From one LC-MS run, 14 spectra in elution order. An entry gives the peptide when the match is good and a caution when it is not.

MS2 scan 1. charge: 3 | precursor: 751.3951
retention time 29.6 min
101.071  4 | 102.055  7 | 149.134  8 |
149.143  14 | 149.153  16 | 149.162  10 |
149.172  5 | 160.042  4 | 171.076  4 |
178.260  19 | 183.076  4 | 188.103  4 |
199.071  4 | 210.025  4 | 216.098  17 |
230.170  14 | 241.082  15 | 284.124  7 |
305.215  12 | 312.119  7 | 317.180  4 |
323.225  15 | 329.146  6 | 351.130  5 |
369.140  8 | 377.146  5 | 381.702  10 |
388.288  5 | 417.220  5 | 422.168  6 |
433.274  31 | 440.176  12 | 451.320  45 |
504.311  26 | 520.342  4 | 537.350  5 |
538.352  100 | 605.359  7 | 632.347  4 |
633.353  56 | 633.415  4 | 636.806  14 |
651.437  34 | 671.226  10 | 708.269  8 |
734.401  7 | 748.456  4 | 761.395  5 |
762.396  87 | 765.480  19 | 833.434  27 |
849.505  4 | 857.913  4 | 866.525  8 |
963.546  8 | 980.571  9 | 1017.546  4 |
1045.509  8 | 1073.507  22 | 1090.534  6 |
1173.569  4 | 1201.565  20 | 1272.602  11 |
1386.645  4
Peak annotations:
y1 +K(tmtpro)	451.320
y2 +S	538.352
y3 +L	651.437
y4 +N	765.480
y5 +T	866.525
y6 +N	980.571
b1 +(tmtpro)-Q	433.274
b2 +A	504.311
b3 +E	633.353
b4 +E	762.396
b5 +A	833.434
b7 +E(-h2o)E	1073.507
b8 +Q	1201.565
b9 +A	1272.602
b10 +N	1386.645
y2-H2O	520.342
y4-NH3	748.456
y5-NH3	849.505
y6-NH3	963.546
a3	605.359
a4	734.401
a7	1045.509
a8	1173.569
internal-AE(-h2o)	183.076
internal-NT-CO	188.103
internal-NT	216.098
internal-E(-h2o)E	241.082
internal-EAE(-h2o)	312.119
internal-EQA	329.146
internal-E(-h2o)EQ-H2O	351.130
internal-E(-h2o)EQ	369.140
internal-AE(-h2o)EQ	440.176
imm. Q	101.071
imm. E	102.055
whole tag	305.215
Candidates: {"(tmtpro)-QAEEAE(-h2o)EQANTNLSK(tmtpro)": 0.45, "(tmtpro)-QAEEAEE(-h2o)QANTNLSK(tmtpro)": 0.45}
The doubt is over which residue is modified.
Measured neutral mass: 2251.163 Da

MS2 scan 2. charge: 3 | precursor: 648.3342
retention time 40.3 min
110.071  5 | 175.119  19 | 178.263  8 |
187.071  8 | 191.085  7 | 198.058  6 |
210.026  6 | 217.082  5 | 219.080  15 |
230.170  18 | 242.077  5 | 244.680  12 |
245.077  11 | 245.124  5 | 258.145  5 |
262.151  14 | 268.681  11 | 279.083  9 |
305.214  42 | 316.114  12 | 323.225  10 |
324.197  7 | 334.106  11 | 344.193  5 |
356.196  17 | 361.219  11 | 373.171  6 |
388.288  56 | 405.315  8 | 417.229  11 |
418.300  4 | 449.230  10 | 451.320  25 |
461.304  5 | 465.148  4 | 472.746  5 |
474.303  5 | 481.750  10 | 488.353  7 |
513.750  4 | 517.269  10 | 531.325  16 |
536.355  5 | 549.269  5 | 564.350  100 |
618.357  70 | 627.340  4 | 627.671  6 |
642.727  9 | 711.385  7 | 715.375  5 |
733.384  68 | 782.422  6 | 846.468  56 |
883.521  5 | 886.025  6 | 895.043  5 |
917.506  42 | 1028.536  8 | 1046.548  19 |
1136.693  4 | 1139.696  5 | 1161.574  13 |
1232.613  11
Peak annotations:
y1 +R	175.119
y2 +S	262.151
y3 +V	361.219
y4 +L	474.303
y5 +G	531.325
y6 +S	618.357
y7 +D	733.384
y8 +L	846.468
y9 +A	917.506
y10 +E	1046.548
y11 +D	1161.574
y12 +A	1232.613
b2 +K(tmtpro)M	564.350
b3 +M(ox)	711.385
b3 2+	356.196
b4 +A	782.422
b5 2+ +D	449.230
b6 2+ +E	513.750
b7 2+ +A	549.269
y2-NH3	245.124
y3-NH3	344.193
y7-H2O	715.375
y10-H2O	1028.536
a1	405.315
a2	536.355
internal-AD	187.071
internal-M(ox)A-CO	191.085
internal-DE-CO	217.082
internal-M(ox)A	219.080
internal-DE	245.077
internal-SGL	258.145
internal-MM(ox)	279.083
internal-ADE	316.114
internal-M(ox)AD	334.106
internal-LDSG	373.171
internal-MM(ox)AD	465.148
whole tag	305.214
Candidates: {"K(tmtpro)MM(ox)ADEALDSGLVSR": 0.75, "(tmtpro)-KMM(ox)ADEALDSGLVSR": 0.25}
The doubt is over which residue is modified.
Measured neutral mass: 1941.981 Da

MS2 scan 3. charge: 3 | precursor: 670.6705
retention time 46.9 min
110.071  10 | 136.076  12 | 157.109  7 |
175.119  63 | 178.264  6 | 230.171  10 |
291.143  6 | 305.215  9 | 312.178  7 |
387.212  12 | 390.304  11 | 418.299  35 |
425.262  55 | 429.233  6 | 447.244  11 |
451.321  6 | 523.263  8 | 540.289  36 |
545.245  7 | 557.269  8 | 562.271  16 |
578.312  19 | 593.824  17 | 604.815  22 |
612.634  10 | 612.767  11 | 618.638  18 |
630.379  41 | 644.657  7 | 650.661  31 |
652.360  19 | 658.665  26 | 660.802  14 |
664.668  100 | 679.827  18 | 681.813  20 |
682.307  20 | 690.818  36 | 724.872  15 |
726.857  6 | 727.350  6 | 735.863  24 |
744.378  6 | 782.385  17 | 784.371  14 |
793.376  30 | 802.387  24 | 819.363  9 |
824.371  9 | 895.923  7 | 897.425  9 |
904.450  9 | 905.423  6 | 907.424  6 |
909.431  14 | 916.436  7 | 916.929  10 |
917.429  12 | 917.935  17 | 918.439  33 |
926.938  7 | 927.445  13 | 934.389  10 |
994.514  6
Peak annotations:
y1 +R	175.119
y2 +H	312.178
y3 +I	425.262
y4 +D	540.289
y6 +FD	802.387
y11 2+	679.827
b1 +(tmtpro)-I	418.299
b3 +PD(na)	652.360
b8 2+	604.815
b10 2+ +FD	735.863
b11 2+ +D	793.376
b13 2+ +IH	918.439
y1-H2O	157.109
y4-NH3	523.263
y6-H2O	784.371
b10-H2O 2+	726.857
b10-NH3 2+	727.350
a1	390.304
p-H2O 3+	664.668
imm. H	110.071
whole tag	305.215
Candidates: {"(tmtpro)-IPDGERVDFDDIHR and a sodium ion in place of a proton (+21.982 Da), position not fixed by the fragments": 0.90}
Measured neutral mass: 2008.990 Da

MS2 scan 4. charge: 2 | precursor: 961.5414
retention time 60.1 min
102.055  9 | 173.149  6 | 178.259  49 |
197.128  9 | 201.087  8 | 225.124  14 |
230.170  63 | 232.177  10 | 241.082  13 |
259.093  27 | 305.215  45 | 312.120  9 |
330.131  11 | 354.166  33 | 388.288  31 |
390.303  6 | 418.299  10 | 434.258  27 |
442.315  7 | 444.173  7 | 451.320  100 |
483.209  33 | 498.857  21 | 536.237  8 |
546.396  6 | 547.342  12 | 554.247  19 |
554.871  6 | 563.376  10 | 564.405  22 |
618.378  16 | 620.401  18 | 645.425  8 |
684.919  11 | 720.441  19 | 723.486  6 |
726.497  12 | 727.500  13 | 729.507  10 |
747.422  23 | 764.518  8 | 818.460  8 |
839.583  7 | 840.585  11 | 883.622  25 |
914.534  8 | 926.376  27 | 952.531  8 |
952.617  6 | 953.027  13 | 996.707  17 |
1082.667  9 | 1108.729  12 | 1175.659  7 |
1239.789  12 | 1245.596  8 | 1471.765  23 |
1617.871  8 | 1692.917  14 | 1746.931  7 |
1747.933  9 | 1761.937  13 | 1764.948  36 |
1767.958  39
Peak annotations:
y1 +K(tmtpro)	451.320
y2 +L	564.405
y4 +SI	764.518
y8	1175.659
b1 +(tmtpro)-E	434.258
b2 +L	547.342
b3 +A	618.378
b4 +E	747.422
b5 +A	818.460
b9	1245.596
b11 +IL	1471.765
y2-H2O	546.396
p-H2O 2+	952.531
p-NH3 2+	953.027
internal-EAQD	444.173
imm. E	102.055
whole tag	305.215
Candidates: {"(tmtpro)-ELAEAQDD(-h2o)SILK(tmtpro)": 0.45, "(tmtpro)-ELAEAQD(-h2o)DSILK(tmtpro)": 0.45}
The doubt is over which residue is modified.
Measured neutral mass: 1921.068 Da

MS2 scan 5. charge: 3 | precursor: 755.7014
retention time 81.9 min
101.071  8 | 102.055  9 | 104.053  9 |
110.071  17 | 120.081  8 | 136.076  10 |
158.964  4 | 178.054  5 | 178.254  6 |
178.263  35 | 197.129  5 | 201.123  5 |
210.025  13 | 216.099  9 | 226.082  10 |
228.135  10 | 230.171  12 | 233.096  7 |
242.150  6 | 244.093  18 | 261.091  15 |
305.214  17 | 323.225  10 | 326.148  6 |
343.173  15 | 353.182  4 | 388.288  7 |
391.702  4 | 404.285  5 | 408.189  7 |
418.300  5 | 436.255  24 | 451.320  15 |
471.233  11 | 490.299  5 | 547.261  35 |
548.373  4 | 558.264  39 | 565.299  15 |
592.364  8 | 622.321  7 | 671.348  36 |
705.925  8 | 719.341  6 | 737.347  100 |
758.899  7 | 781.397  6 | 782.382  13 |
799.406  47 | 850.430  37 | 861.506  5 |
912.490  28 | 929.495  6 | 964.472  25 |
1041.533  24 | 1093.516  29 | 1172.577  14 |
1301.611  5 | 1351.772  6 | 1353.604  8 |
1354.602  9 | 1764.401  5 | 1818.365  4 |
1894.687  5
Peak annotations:
y3 +AN(-nh3)R	343.173
y4 +Q	471.233
y5 +S	558.264
y6 +L	671.348
y7 +Q	799.406
y8 +I	912.490
y9 +E	1041.533
y10 +M	1172.577
y11 +E	1301.611
b1 +(tmtpro)-M	436.255
b2 +E	565.299
b3 +G	622.321
b4 +D	737.347
b5 +L	850.430
b6 +N	964.472
b7 +E	1093.516
b9 +ME	1353.604
y3-NH3	326.148
y7-H2O	781.397
y7-NH3	782.382
b4-H2O	719.341
internal-LS	201.123
internal-SQ	216.099
internal-NE-H2O	226.082
internal-LN	228.135
internal-EM-CO	233.096
internal-IQ	242.150
internal-NE	244.093
internal-EM	261.091
imm. Q	101.071
imm. E	102.055
imm. M	104.053
whole tag	305.214
b9 iso1	1354.602
Candidates: {"(tmtpro)-MEGDLNEMEIQLSQAN(-nh3)R": 0.70}
Measured neutral mass: 2264.082 Da

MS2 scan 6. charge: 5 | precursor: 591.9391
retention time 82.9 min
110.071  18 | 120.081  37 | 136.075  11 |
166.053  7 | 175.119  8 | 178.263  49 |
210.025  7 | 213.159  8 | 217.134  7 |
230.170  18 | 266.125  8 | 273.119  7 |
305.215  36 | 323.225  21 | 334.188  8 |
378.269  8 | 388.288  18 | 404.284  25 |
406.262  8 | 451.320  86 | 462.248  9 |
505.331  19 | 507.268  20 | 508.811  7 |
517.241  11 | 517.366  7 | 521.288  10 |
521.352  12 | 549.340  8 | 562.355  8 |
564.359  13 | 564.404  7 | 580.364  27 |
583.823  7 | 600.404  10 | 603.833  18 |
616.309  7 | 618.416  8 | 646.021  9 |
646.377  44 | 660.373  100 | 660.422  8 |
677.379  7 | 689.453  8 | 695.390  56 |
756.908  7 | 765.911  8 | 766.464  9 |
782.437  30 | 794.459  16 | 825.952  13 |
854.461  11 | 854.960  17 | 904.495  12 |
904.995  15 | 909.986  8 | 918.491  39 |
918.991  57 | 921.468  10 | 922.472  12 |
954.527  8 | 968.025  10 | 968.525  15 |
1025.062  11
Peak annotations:
y1 +K(tmtpro)	451.320
y2 +E	580.364
y3 +D	695.390
y4 +V	794.459
b1 +(tmtpro)-V	404.284
b8 2+	603.833
b9 2+ +L	660.373
b11 2+ +PF	782.437
b12 2+ +S	825.952
b13 2+ +G	854.461
b14 2+ +Q	918.491
b15 2+ +V	968.025
y2-H2O	562.355
y3-H2O	677.379
b14-NH3 2+	909.986
internal-VL	213.159
internal-SGQ	273.119
internal-PFSGQ	517.241
internal-PFSGQV	616.309
imm. F	120.081
imm. Y	136.075
whole tag	305.215
b13 2+ iso1	854.960
b14 2+ iso1	918.991
b15 2+ iso1	968.525
Candidates: {"(tmtpro)-VNTNYRPGLPFSGQVLLVDEK(tmtpro) via the M+1 peak": 0.98}
Modifications: a TMTpro tag on the N-terminus and a TMTpro tag on K21
Measured neutral mass: 2954.659 Da (M+1 peak)

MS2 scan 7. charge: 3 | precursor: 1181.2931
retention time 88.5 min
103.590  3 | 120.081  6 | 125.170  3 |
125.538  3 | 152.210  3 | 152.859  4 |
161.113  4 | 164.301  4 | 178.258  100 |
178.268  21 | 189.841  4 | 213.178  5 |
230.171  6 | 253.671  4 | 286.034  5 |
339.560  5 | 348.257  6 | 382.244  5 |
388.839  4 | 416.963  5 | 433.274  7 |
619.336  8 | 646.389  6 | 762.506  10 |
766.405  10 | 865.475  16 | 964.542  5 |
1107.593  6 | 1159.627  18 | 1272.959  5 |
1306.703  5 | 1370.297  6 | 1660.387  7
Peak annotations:
y21 2+	1107.593
b1 +(tmtpro)-Q	433.274
b3 +GE	619.336
b4 +F	766.405
b5 +V	865.475
b6 +V	964.542
imm. F	120.081
Candidates: {"(tmtpro)-QGEFVVAM(ox)GSPFALQNTITSGIVSSAQRPAR via the M+2 peak": 0.55}
Measured neutral mass: 3540.857 Da (M+2 peak)

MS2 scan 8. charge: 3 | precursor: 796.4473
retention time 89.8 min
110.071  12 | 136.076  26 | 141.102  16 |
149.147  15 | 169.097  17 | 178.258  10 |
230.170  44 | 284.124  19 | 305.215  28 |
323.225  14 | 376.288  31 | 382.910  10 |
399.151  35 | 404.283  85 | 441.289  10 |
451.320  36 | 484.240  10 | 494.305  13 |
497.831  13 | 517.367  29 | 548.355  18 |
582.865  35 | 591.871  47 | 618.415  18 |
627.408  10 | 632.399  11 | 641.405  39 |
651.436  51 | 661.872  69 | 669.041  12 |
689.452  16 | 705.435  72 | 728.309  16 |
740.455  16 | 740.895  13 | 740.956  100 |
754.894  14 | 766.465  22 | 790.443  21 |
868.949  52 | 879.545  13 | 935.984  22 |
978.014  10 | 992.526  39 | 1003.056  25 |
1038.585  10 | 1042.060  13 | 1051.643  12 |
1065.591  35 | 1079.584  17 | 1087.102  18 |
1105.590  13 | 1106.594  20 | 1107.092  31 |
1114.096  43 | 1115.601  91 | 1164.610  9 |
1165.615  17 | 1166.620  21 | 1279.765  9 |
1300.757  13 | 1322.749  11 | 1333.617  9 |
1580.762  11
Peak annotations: nothing assigned
Candidates: no confident match
Measured neutral mass: 2386.320 Da

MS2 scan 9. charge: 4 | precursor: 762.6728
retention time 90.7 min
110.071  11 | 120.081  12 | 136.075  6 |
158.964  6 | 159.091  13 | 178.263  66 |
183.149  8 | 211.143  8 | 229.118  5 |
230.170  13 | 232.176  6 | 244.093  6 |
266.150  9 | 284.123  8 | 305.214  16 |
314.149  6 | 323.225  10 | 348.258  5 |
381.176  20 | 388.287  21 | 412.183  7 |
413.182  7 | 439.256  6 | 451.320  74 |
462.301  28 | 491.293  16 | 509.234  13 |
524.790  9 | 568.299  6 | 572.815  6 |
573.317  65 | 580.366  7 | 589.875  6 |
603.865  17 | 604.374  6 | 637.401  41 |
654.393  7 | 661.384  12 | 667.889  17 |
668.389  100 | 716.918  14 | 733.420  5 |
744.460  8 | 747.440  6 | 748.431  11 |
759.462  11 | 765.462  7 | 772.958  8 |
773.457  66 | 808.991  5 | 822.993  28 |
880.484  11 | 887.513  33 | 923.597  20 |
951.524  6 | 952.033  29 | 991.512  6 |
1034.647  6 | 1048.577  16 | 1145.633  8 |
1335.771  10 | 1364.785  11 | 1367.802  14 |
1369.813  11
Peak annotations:
y1 +K(tmtpro)	451.320
y2 +W	637.401
y3 +Q	765.462
y4 +N(deam)	880.484
y5 +A	951.524
y6 +P	1048.577
y6 2+	524.790
y7 +P	1145.633
y7 2+	573.317
b1 +(tmtpro)-W	491.293
b2 +K(tmtpro)	923.597
b2 2+	462.301
b4 2+ +PW	603.865
b5 +E	1335.771
b5 2+	668.389
b6 2+ +P	716.918
b7 2+ +L	773.457
b8 2+ +V	822.993
b9 2+ +E	887.513
b10 2+ +E	952.033
y3-NH3	748.431
internal-PL-CO	183.149
internal-PL	211.143
internal-VE	229.118
internal-N(deam)Q	244.093
internal-PPA	266.150
internal-PAN(deam)	284.123
internal-PPAN(deam)	381.176
internal-PAN(deam)Q	412.183
internal-PWE	413.182
internal-EPLV	439.256
internal-PPAN(deam)Q	509.234
internal-PLVEE	568.299
imm. W	159.091
whole tag	305.214
Candidates: {"(tmtpro)-WK(tmtpro)PWEPLVEEPPAN(deam)QWK(tmtpro)": 0.90}
Modifications: a TMTpro tag on the N-terminus, a TMTpro tag on K2, deamidation on N14 and a TMTpro tag on K17
Measured neutral mass: 3046.662 Da

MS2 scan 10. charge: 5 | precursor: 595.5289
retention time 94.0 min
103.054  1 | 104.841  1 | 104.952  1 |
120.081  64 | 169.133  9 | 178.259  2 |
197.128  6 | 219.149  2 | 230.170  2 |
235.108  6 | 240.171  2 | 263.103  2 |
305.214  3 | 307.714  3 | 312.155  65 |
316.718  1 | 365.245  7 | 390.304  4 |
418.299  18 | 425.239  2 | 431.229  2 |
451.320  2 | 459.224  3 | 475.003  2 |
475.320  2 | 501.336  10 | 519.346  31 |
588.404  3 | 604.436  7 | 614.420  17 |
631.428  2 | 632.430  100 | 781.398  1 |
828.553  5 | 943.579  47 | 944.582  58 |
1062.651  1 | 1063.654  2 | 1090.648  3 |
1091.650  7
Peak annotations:
y1 +K(tmtpro)	451.320
y15 3+	781.398
b1 +(tmtpro)-I	418.299
b2 +T	519.346
b3 +L	632.430
b5 +PV	828.553
b6 +D	943.579
b7 +F	1090.648
b2-H2O	501.336
b3-H2O	614.420
a1	390.304
a3	604.436
a7	1062.651
internal-PV-CO	169.133
internal-PV	197.128
internal-DF-CO	235.108
internal-DF	263.103
internal-PVD	312.155
internal-LPVD	425.239
internal-PVDF	459.224
imm. F	120.081
whole tag	305.214
Candidates: {"(tmtpro)-ITLPVDFVTADK(tmtpro)FDENAK(tmtpro), carrying a calcium ion in place of two protons (+37.947 Da) at an undetermined site": 0.40}
Measured neutral mass: 2972.608 Da

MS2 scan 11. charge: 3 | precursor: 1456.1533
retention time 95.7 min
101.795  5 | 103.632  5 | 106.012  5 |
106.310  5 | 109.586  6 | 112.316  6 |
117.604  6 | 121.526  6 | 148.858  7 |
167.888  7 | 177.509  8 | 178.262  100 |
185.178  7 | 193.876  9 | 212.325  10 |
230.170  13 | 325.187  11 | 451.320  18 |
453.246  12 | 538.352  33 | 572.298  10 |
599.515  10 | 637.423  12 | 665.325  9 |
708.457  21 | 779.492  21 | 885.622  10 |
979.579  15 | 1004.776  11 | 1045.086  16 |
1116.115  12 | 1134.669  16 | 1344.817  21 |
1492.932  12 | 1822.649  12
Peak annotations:
y1 +K(tmtpro)	451.320
y2 +S	538.352
y3 +V	637.423
y4 +A	708.457
y5 +A	779.492
y8 +NQI	1134.669
y10 +PI	1344.817
b8	1492.932
internal-PIN	325.187
internal-PINQ	453.246
Candidates: {"(tmtpro)-VLK(tmtpro)EVESVTPEHC(cam)IFASNTSALPINQIAAVSK(tmtpro) via the M+1 peak": 0.85}
Modifications: a TMTpro tag on the N-terminus, a TMTpro tag on K3, carbamidomethylation on C13 and a TMTpro tag on K32
Measured neutral mass: 4365.438 Da (M+1 peak)

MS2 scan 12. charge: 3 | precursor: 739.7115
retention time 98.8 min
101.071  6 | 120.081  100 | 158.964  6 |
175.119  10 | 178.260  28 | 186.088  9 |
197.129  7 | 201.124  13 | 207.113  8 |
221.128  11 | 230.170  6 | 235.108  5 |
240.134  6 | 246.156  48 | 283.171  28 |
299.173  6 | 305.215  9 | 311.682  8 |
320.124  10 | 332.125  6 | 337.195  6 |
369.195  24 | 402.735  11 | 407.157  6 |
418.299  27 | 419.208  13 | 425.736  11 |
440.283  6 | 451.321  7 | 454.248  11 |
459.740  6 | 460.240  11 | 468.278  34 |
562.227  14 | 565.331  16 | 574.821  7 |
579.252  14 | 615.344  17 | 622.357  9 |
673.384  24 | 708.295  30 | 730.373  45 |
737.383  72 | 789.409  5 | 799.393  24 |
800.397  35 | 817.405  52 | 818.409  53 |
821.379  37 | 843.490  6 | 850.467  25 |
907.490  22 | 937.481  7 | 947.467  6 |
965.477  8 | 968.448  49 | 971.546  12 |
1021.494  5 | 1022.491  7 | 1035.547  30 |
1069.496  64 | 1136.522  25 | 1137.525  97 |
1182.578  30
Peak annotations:
y1 +R	175.119
y2 +A	246.156
y4 +W(diox)D	579.252
y5 +E	708.295
y6 +L	821.379
y7 +F	968.448
y8 +T	1069.496
y9 +L	1182.578
b1 +(tmtpro)-L	418.299
b2 +M(ox)	565.331
b3 +G	622.357
b4 +D	737.383
b5 +L	850.467
b6 +G	907.490
b7 +Q	1035.547
y4-NH3	562.227
b4-CH4SO	673.384
b6-CH4SO	843.490
b7-CH4SO	971.546
internal-GQ	186.088
internal-LGQ	299.173
imm. Q	101.071
imm. F	120.081
whole tag	305.215
Candidates: {"(tmtpro)-LM(ox)GDLGQLTFLEW(diox)DAR": 0.90}
Modifications: a TMTpro tag on the N-terminus, oxidation on M2 and dioxidation on W13
Measured neutral mass: 2216.113 Da

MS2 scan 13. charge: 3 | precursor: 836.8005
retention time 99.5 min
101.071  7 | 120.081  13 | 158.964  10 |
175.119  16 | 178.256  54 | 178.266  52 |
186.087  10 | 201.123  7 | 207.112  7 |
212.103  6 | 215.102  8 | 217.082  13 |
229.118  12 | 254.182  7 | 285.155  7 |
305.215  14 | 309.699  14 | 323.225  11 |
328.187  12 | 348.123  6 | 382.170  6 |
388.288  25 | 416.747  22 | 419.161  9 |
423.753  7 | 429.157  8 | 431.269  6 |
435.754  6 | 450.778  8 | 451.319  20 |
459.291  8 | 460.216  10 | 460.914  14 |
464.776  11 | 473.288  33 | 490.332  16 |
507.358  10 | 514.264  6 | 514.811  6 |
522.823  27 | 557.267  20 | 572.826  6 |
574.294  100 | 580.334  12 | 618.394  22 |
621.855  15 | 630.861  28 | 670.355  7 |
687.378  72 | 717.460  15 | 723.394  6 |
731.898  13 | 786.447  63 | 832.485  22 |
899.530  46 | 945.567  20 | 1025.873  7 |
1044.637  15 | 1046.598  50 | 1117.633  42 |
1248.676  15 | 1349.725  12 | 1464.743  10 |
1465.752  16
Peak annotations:
y1 +R	175.119
y5	574.294
y6 +I	687.378
y7 +V	786.447
y8 +L	899.530
y9 +F	1046.598
y10 +A	1117.633
y11 +M	1248.676
y12 +T	1349.725
y13 +D	1464.743
b2 +K(tmtpro)G	490.332
b3 +Q	618.394
b3 2+	309.699
b4 +V	717.460
b5 +D	832.485
b5 2+	416.747
b6 +L	945.567
b6 2+	473.288
b7 +V	1044.637
b7 2+	522.823
b8 2+ +D	580.334
b9 2+ +T	630.861
b11 2+ +MA	731.898
y4-NH3	460.216
y5-NH3	557.267
y6-NH3	670.355
b6-NH3 2+	464.776
b9-H2O 2+	621.855
internal-GQ	186.087
internal-DL-CO	201.123
internal-PN	212.103
internal-VD	215.102
internal-DT	217.082
internal-DL	229.118
internal-GQV	285.155
internal-VDL	328.187
internal-DTM	348.123
internal-DTMA	419.161
imm. Q	101.071
imm. F	120.081
whole tag	305.215
y13 iso1	1465.752
Candidates: {"K(tmtpro)GQVDLVDTMAFLVIPNSTR": 0.95}
Modifications: a TMTpro tag on K1
Measured neutral mass: 2507.380 Da

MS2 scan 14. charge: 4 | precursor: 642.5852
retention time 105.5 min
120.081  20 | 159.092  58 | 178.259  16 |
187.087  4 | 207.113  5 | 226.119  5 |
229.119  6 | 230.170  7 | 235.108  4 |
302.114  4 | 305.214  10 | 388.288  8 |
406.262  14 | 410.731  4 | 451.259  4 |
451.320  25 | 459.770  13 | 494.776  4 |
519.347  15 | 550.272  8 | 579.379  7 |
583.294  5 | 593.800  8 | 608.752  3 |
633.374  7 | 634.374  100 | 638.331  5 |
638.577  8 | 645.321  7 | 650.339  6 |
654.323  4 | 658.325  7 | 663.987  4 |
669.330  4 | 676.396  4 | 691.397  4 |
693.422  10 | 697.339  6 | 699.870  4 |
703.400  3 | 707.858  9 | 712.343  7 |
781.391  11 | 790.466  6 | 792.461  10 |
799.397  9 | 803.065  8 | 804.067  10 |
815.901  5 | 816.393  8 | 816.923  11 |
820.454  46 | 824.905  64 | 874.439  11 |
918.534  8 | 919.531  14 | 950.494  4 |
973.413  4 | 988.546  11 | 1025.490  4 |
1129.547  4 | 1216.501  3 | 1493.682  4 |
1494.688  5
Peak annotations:
y1 +K(tmtpro)	451.320
y2 +Q	579.379
y3 +N	693.422
y5 +PQ	918.534
y5 2+	459.770
y8 2+ +E(ca)VM	658.325
y9 2+ +V	707.858
y10 2+ +F	781.391
y11 2+ +S	824.905
y12 2+ +V	874.439
b1 +(tmtpro)-T	406.262
b2 +I	519.347
b3 +D	634.374
b4 +W	820.454
y3-NH3	676.396
y5-NH3 2+	451.259
y11-H2O 2+	815.901
y11-NH3 2+	816.393
b6-H2O	988.546
a4	792.461
p-NH3 4+	638.331
internal-SF-CO	207.113
internal-PQ	226.119
internal-ID	229.119
internal-SF	235.108
internal-DW	302.114
imm. F	120.081
imm. W	159.092
whole tag	305.214
p-NH3 4+ iso1	638.577
Candidates: {"(tmtpro)-TIDWVSFVEVMPQNQK(tmtpro) with a calcium ion in place of two protons (+37.947 Da); the site is not settled": 0.90}
Measured neutral mass: 2566.312 Da

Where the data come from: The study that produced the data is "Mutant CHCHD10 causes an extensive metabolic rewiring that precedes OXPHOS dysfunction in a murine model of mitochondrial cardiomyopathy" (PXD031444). Organism: Mus musculus. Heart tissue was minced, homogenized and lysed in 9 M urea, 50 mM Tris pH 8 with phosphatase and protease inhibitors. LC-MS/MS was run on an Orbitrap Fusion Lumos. Sample conditions: material: heart. Proteins were proteolysed with trypsin. MS2 spectra: HCD, acquired on Orbitrap Fusion Lumos.